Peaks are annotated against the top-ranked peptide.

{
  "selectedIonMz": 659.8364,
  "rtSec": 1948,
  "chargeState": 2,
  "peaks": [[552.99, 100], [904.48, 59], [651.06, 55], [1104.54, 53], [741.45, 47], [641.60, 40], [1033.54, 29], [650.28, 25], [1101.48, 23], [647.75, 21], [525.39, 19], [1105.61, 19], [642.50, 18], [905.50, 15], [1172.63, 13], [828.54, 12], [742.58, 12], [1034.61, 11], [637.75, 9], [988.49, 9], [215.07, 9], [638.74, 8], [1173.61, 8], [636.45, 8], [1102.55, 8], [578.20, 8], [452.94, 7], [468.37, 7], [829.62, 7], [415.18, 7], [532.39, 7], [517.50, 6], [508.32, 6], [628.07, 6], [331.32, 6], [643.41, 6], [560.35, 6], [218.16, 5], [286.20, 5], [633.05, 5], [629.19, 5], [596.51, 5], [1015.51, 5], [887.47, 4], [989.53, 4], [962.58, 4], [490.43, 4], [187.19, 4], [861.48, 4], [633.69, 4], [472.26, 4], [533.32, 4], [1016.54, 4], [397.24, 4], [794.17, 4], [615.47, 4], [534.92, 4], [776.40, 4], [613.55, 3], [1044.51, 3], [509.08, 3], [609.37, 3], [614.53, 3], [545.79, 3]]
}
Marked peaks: 218.16 y2+, 331.32 y3+, 468.37 y4+, 525.39 y5+, 741.45 y7+, 904.48 y8+, 452.94 y8++, 1033.54 y9+, 1104.54 y10+, 552.99 y10++, 609.37 y11++, 215.07 b2+, 286.20 b3+, 415.18 b4+, 988.49 b9+, 1101.48 b10+, 1172.63 b11+, 636.45 y6-H2O+, 887.47 y8-NH3+, 1015.51 y9-H2O+, 397.24 b4-H2O+, 560.35 b5-H2O+, 776.40 b7-H2O+, 187.19 a2+, 651.06 p-H2O++, 742.58 y7+ isotope, 905.50 y8+ isotope, 989.53 b9+ isotope, 1034.61 y9+ isotope, 1102.55 b10+ isotope, 1105.61 y10+ isotope, 1173.61 b11+ isotope
Proposed peptides:
#1 TLAEYSEGHIAK - secure
Mods: none
Chemical formula: C58H91N15O20
Matched intensity: 70%
Bond coverage: 10 of 11
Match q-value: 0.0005

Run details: The biological material was derived from Bacteroides thetaiotaomicron. Sample conditions: strain: 3731. Protease for the digest: trypsin. Run on LTQ Orbitrap Classic, fragmented with CID. Fragment masses are of low resolution, good to about 0.5 m/z.